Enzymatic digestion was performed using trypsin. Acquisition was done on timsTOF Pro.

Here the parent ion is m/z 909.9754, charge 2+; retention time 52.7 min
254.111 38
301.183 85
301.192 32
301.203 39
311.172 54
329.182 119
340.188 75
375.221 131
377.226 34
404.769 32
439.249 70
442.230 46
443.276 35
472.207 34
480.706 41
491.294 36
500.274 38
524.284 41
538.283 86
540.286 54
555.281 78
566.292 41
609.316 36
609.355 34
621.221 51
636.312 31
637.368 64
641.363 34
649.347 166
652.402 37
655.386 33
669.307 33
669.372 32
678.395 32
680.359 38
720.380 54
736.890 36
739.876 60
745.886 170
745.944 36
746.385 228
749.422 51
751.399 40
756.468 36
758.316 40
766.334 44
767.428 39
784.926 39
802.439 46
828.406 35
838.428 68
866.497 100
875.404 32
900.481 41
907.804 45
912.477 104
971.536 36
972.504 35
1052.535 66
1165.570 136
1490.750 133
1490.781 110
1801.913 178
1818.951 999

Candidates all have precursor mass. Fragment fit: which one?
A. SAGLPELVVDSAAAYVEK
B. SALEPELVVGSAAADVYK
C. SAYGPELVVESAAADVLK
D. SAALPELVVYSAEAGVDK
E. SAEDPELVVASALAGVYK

Option A. Matched b and y fragment ions: 14 for A, 1 for B, 1 for C, 0 for D and 0 for E.

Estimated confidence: confident, 99%
Fragment annotation:
  311.172 b4-H2O
  329.182 b4
  340.188 internal-LPE
  375.221 y3
  538.283 y4
  555.281 b6
  609.316 y5
  680.359 y6
  736.890 y14-H2O++
  745.886 y14++
  746.385 y14++ isotope
  749.422 b8-H2O
  751.399 y7
  767.428 b8
  802.439 y15++
  838.428 y8
  866.497 b9
  1052.535 y10
  1490.781 y14
  1818.951 precursor